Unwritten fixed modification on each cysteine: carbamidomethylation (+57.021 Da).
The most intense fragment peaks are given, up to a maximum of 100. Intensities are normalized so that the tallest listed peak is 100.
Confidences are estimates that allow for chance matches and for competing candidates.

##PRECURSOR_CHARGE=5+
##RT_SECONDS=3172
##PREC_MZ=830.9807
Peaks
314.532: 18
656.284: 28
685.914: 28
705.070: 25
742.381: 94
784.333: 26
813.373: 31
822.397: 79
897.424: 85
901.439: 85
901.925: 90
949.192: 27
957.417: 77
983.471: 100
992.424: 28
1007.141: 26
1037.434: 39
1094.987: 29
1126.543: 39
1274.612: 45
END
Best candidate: TGLGHRSDHYNCVSSGGQCLYSACPIFTKIQGTCYR - 60%
Neutral mass: 4149.867 Da
Peak identities: y5 656.284 | y12 2+ 742.381 | y6 784.333 | y13 2+ 822.397 | y7 897.424 | y15 2+ 901.439 | b18 2+ 957.417 | b19 2+ 1037.434

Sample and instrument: Sample origin: Homo sapiens. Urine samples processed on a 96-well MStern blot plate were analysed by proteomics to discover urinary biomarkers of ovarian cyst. Sample conditions: material: urine; method: MStern blot, Q Exactive, 75 min gradient, DDA. Ion dissociation was performed by HCD.